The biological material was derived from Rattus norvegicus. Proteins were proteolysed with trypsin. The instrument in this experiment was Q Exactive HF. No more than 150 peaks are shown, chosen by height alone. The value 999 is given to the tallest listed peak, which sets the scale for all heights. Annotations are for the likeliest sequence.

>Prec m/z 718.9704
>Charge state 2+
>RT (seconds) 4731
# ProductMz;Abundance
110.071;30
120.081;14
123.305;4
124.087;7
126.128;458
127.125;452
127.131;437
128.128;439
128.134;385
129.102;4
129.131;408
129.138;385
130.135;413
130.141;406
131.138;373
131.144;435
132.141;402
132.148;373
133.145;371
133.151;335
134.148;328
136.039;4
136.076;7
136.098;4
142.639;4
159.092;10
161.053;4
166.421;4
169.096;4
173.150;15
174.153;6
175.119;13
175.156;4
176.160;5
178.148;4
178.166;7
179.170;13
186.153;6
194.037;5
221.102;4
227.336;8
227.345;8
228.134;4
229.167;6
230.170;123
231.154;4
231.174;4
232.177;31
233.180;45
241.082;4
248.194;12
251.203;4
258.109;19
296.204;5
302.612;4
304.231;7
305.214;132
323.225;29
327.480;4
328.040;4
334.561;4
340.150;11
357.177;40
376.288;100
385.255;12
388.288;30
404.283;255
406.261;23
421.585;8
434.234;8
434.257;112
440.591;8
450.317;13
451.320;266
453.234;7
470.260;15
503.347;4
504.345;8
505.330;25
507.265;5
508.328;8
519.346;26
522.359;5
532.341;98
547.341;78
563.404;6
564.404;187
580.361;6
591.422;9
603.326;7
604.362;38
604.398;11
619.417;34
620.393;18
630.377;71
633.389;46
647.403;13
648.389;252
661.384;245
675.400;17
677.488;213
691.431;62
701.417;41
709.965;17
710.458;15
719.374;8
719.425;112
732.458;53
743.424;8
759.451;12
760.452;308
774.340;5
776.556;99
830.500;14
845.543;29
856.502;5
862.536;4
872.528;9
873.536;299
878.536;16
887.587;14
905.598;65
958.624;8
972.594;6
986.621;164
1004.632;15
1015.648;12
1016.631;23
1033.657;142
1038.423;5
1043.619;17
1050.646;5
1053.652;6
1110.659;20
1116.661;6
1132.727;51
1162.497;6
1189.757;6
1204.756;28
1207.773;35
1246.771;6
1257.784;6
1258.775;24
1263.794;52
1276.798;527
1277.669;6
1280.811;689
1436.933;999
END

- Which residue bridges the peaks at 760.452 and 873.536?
  Delta = 113.084; match: leucine or isoleucine (L/I) (residue mass 113.084).

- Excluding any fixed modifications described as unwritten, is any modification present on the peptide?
  Yes, namely a TMTpro tag on the N-terminus and a TMTpro tag on K7.

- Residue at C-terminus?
  Lysine, symbol K.

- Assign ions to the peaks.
  451.320 -> y1 +K[TMTpro], 564.404 -> y2 +L, 677.488 -> y3 +L, 776.556 -> y4 +V, 905.598 -> y5 +E, 1033.657 -> y6 +Q, 404.283 -> b1 +[TMTpro]-V, 532.341 -> b2 +Q, 661.384 -> b3 +E, 760.452 -> b4 +V, 873.536 -> b5 +L, 986.621 -> b6 +L, 887.587 -> y5-H2O, 1015.648 -> y6-H2O, 1016.631 -> y6-NH3, 508.328 -> y6-H2O^2, 743.424 -> b4-NH3, 856.502 -> b5-NH3, 376.288 -> a1, 504.345 -> a2, 633.389 -> a3, 732.458 -> a4, 845.543 -> a5, 958.624 -> a6, 709.965 -> precursor-H2O^2, 710.458 -> precursor-NH3^2, 1436.933 -> precursor, 357.177 -> int QEV, 470.260 -> int QEVL, 305.214 -> whole tag, 126.128 -> reporter ion, 127.125 -> reporter ion, 127.131 -> reporter ion, 128.128 -> reporter ion, 128.134 -> reporter ion, 129.131 -> reporter ion, 129.138 -> reporter ion, 130.135 -> reporter ion, 130.141 -> reporter ion, 131.138 -> reporter ion, 131.144 -> reporter ion, 132.141 -> reporter ion, 132.148 -> reporter ion, 133.145 -> reporter ion, 133.151 -> reporter ion, 134.148 -> reporter ion

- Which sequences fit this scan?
  [TMTpro]-VQEVLLK[TMTpro]
Estimated confidence: secure, 99%

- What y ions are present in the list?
  y1, y2, y3, y4, y5 and y6.

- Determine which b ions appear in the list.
  b1, b2, b3, b4, b5 and b6.

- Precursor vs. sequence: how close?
  The calculated m/z equals 718.9702; accordingly, the error equals +0.2 ppm.

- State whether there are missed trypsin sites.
  No, none.